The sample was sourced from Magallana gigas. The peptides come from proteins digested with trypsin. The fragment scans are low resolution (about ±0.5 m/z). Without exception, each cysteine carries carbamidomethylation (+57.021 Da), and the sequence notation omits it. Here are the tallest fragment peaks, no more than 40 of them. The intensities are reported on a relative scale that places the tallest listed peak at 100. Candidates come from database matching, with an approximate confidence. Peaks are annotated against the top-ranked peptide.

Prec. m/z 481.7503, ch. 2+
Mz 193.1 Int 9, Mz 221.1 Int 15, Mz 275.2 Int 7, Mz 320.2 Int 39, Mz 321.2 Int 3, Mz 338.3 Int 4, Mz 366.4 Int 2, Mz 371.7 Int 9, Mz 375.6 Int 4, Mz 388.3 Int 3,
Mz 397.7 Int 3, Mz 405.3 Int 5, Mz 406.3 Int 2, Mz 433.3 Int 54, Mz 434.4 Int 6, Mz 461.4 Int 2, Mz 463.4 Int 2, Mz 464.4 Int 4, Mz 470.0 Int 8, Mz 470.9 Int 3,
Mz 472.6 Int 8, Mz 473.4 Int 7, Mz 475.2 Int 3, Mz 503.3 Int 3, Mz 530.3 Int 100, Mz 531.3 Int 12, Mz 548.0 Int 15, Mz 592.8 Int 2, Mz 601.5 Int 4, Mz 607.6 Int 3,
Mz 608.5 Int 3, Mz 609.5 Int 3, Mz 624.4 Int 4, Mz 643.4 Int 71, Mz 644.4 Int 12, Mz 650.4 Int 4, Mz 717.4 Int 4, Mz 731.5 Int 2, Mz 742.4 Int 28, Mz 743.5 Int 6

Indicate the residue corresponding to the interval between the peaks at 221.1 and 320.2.
The interval measures 99.1 and matches valine (V), residue mass 99.1.

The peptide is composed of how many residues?
8 residues.

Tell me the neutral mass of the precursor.
961.486 Da, calculated as (m/z − 1.00728) × 2.

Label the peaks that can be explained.
530.3 (y4); 643.4 (y5); 742.4 (y6); 371.7 (y6++); 221.1 (b2); 320.2 (b3); 193.1 (a2); 433.3 (y3 or b4); 531.3 (y4 isotope); 644.4 (y5 isotope); 743.5 (y6 isotope)

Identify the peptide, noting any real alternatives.
GYVLPEER
Chance of being right: 0.99

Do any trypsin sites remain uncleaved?
Zero missed sites.

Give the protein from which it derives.
Mitochondria-eating protein C-terminal domain-containing protein (CGI_10002917, K1QK25), residues 1209 to 1216 (shared; other genes: 7).